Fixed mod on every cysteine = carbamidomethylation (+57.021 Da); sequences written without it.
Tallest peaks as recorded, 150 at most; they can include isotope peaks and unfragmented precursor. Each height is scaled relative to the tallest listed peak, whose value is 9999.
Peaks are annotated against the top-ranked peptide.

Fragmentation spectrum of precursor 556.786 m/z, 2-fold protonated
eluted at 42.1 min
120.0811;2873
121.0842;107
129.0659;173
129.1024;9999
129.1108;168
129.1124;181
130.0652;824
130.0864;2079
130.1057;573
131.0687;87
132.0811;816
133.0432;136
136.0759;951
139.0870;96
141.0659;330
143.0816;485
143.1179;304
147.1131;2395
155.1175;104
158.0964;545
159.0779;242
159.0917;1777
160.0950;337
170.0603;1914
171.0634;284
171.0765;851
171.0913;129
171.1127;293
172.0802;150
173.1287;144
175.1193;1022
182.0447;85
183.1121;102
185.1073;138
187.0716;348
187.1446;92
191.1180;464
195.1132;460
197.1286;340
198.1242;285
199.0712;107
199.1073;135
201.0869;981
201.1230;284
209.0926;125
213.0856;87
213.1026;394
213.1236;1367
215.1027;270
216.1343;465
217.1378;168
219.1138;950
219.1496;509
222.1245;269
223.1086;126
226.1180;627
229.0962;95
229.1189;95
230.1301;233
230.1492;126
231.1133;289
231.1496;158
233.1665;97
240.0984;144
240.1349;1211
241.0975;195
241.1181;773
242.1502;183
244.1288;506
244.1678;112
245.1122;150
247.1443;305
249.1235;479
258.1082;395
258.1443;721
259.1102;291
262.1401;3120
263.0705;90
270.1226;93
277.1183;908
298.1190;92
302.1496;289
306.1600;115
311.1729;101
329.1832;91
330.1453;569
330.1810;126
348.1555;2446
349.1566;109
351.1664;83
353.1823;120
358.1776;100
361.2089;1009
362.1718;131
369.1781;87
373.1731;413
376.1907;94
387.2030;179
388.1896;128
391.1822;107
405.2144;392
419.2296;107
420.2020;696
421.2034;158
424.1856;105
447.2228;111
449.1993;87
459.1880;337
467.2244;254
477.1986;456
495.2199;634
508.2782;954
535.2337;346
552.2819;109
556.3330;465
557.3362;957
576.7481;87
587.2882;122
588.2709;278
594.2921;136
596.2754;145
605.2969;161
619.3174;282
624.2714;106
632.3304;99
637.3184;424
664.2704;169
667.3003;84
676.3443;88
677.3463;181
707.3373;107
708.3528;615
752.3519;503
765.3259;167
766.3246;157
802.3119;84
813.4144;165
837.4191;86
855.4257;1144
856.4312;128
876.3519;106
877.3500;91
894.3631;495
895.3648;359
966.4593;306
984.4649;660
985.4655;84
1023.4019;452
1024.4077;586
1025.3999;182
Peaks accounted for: {"147.11": "y1 +K", "262.14": "y2 +D", "361.21": "y3 +V", "508.28": "y4 +F", "637.32": "y5 +E", "708.35": "y6 +A", "855.43": "y7 +F", "984.46": "y8 +E", "258.14": "b2 +KE", "405.21": "b3 +F", "605.30": "b5 +AE", "966.46": "b8 +FVD", "129.10": "y1-H2O", "130.09": "y1-NH3", "244.13": "y2-H2O", "245.11": "y2-NH3", "837.42": "y7-H2O", "240.13": "b2-H2O", "241.12": "b2-NH3", "387.20": "b3-H2O", "388.19": "b3-NH3", "587.29": "b5-H2O", "588.27": "b5-NH3", "230.15": "a2", "330.15": "internal EFA-H2O", "348.16": "internal EFA", "362.17": "internal FVD", "447.22": "internal AEFV", "477.20": "internal EFAE", "120.08": "F immonium", "121.08": "F immonium 13C", "349.16": "internal EFA 13C", "856.43": "y7 13C", "985.47": "y8 13C"}
Match: KEFAEFVDK (prob. 99%)
Modified residues: none | Theoretical neutral mass: 1111.5550 Da | Explained intensity: 48% | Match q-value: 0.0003 | From protein: Serine hydroxymethyltransferase (glyA, Q73JA7) | Species: Treponema denticola

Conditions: Sample species: Treponema denticola ATCC 35405. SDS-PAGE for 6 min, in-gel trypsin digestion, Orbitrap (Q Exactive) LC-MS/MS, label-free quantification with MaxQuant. The sample: strain: ATCC 35405. The peptides come from proteins digested with trypsin. The instrument was Q Exactive, and the fragmentation method was HCD.